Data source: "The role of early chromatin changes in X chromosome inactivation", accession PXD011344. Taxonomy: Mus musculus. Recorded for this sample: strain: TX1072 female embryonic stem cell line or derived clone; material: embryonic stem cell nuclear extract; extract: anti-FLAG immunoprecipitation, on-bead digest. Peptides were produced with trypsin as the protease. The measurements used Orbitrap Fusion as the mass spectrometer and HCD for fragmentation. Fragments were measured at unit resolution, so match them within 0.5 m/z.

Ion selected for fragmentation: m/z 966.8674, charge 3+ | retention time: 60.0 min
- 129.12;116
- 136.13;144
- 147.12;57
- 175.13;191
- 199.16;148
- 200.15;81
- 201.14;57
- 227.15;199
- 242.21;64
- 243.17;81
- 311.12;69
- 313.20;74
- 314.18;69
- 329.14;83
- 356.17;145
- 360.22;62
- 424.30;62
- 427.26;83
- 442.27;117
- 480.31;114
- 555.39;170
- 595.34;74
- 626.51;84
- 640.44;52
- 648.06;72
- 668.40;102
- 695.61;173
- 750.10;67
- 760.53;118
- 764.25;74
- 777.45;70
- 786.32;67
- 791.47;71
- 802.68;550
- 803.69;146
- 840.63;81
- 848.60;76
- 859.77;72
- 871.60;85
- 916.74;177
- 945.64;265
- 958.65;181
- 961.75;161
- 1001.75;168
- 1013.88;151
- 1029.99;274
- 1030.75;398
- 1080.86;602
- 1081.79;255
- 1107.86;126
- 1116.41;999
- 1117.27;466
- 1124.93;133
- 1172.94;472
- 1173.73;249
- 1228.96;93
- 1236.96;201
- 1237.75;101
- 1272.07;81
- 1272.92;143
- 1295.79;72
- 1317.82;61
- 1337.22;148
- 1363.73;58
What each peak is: y1 +K at 147.12 | y4 +VAY at 480.31 | y5 +D at 595.34 | y7 +PV at 791.47 | y14 2+ at 802.68 | y15 2+ +D at 859.77 | y16 2+ +I at 916.74 | y18 2+ +GI at 1001.75 | y19 2+ +G at 1029.99 | y20 2+ +T at 1080.86 | y21 2+ +A at 1116.41 | y22 2+ +I at 1172.94 | y23 2+ +Q at 1236.96 | y24 2+ +A at 1272.07 | y24 3+ at 848.60 | b2 +LL at 227.15 | b3 +E at 356.17 | b4 +A at 427.26 | b5 +Q at 555.39 | b6 +I at 668.40 | b8 +AT at 840.63 | b13 at 1295.79 | y1-H2O at 129.12 | a2 at 199.16 | imm Y at 136.13
Rank 1: LLEAQIATGGIIDPVHSHRVPVDVAYK
Estimated confidence: 99%
Chemical formula: C131H212N36O38; Mass error: +1.4 ppm; Share of listed intensity explained: 51%; Backbone bonds with an ion: 15 of 26; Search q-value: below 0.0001